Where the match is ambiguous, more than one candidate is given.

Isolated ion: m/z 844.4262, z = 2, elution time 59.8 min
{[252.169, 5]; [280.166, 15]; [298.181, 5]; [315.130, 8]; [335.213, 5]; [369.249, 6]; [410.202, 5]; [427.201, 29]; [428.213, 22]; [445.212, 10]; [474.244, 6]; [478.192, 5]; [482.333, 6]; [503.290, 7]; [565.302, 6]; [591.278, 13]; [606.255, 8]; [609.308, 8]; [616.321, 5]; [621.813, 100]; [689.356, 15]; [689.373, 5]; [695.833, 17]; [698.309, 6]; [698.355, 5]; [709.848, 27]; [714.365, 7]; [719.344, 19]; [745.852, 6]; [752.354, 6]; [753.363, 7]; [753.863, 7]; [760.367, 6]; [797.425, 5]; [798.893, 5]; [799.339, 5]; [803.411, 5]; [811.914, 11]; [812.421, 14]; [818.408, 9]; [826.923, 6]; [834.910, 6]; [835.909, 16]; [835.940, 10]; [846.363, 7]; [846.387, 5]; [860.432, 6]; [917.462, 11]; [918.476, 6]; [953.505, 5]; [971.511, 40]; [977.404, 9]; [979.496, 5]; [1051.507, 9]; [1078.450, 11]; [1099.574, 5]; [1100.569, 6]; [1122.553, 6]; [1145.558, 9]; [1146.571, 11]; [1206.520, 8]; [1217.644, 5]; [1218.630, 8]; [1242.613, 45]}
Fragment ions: 971.511: b9, 835.909: parent-NH3²⁺, 1078.450: y9, 977.404: y8, 1206.520: y10, 846.363: y7, 482.333: b5, 474.244: y4, 752.354: y13²⁺, 369.249: b4, 953.505: b9-H2O
Possible sequences:
1. IAALLQTMEDQGNQR: 99%
PTMs: none | Calculated monoisotopic mass: 1686.8359 Da | Precursor mass error: +1.1 ppm | Share of listed intensity explained: 17% | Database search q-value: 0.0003 | Protein's organism: Homo sapiens | Cleavage: one end was not made by the enzyme | Order not shown by the fragments: I1-A2, A3-L4, D10-Q11, G12-R15

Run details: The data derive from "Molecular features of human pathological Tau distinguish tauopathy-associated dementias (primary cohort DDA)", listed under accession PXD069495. The specimen is from Homo sapiens. Conditions of this sample: material: cerebral cortex; clinical group: Alzheimer disease; extract: sarkosyl-insoluble fraction. For digestion, trypsin was used. What were the spectra measured on? timsTOF Pro.